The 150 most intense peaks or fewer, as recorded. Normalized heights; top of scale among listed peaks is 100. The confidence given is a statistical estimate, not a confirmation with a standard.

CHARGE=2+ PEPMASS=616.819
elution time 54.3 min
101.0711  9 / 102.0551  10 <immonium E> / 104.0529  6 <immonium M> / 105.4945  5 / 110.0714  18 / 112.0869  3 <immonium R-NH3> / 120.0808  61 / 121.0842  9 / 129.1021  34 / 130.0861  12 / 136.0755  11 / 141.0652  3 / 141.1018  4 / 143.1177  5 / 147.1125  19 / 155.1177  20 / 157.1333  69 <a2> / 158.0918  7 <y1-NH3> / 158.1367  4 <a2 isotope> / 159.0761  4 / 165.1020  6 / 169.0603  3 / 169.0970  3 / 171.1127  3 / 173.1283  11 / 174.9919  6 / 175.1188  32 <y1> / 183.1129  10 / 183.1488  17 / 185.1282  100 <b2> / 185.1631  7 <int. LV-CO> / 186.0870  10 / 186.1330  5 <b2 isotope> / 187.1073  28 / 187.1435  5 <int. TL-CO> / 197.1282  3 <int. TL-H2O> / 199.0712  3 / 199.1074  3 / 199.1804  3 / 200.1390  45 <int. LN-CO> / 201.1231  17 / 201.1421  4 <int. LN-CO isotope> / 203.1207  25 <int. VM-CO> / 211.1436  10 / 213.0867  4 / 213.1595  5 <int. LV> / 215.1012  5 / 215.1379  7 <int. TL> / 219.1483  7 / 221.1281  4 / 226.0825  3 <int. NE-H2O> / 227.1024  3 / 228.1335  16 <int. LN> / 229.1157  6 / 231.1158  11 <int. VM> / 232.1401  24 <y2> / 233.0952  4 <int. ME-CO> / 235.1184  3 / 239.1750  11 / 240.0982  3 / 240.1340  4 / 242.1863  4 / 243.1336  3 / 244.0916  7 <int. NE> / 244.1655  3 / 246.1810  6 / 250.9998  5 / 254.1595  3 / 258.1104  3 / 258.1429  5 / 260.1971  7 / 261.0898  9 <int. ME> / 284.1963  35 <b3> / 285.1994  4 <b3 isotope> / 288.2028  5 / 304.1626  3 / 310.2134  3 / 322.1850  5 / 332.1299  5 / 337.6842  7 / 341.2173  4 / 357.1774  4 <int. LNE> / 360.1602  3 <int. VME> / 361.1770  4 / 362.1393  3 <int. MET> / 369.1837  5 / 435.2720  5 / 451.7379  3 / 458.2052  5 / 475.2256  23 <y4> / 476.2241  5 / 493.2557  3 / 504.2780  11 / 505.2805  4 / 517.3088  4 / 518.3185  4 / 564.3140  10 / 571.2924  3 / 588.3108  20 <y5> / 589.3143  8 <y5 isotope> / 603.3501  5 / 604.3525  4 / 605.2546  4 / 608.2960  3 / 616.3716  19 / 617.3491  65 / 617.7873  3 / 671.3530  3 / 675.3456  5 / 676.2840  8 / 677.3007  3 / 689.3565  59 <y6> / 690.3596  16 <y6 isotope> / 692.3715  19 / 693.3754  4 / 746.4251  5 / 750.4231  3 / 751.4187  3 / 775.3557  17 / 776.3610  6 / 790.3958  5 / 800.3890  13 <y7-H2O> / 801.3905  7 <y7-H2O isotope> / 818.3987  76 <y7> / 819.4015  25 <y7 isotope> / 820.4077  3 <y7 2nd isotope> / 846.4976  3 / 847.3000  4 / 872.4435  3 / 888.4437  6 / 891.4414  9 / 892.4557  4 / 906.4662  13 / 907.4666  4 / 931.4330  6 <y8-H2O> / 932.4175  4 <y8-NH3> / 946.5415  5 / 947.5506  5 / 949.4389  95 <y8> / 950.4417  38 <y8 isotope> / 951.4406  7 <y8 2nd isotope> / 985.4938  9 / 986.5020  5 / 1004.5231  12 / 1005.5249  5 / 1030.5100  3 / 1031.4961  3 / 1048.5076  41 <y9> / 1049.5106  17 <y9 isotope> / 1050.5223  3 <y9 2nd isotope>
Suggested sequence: ALVMETLNEGR [0.99]
Modifications: none
Calculated monoisotopic mass: 1231.6231 Da
Backbone bonds with an ion: 8 of 10
Protein match: RUS family member 1 (RUSF1, Q96GQ5)
Species: Homo sapiens
Observed mass: 1231.623 Da

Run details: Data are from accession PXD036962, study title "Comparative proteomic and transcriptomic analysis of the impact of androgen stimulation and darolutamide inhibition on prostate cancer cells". Taxonomy: Homo sapiens. Conditions of this sample: strain: VCaP; material: prostate cancer cell line. Cleavage enzyme: trypsin. How were the spectra acquired? On Q Exactive Plus, using HCD.